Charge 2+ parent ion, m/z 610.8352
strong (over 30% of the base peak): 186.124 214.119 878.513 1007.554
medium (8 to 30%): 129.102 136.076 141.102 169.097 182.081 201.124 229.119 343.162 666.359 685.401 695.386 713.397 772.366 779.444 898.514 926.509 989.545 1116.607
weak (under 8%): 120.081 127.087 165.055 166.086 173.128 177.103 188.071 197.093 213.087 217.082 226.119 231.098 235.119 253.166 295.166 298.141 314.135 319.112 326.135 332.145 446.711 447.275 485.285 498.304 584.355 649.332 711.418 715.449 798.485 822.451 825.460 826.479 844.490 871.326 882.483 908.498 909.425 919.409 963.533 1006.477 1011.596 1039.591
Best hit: NVEVIRNTLY
Confidence in the match: near certain
Alternative assignments: none
Modified residues: none
Chemical formula: C54H89N15O17
Error: -0.2 ppm
Share of listed intensity explained: 66%
Protein: V-type proton ATPase subunit (vha-16, Q95YD5)
Location: 174-183
Taxon: Caenorhabditis elegans
Precursor neutral mass: 1219.656 Da
Order taken from the database: N1-V2
What each peak is: 182.081: y1+, 295.166: y2+, 666.359: y5+, 779.444: y6+, 878.513: y7+, 1007.554: y8+, 214.119: b2+, 343.162: b3+, 711.418: b6+, 825.460: b7+, 926.509: b8+, 1039.591: b9+, 649.332: y5-NH3+, 989.545: y8-H2O+, 197.093: b2-NH3+, 326.135: b3-NH3+, 908.498: b8-H2O+, 186.124: a2+, 898.514: a8+, 1011.596: a9+, 201.124: VE-CO internal, 229.119: VE internal, 485.285: IRNT internal, 498.304: EVIR internal, 136.076: immonium Y

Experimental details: Taxonomy: Caenorhabditis elegans. Recorded for this sample: strain: syp-4::ha(ie29); gfp::cosa-1(meIs8); genotype: HA-tagged SYP-4, GFP-tagged COSA-1; material: meiotic nuclei from germline; time: young adult (48 hours after L1); medium: peptone-enriched nematode growth medium with E. coli OP50; treatment: bait: anti-HA antibody (SYP-4::HA); extract: anti-HA immunoprecipitation, in-gel digestion. The protein sample was treated with chymotrypsin for digestion.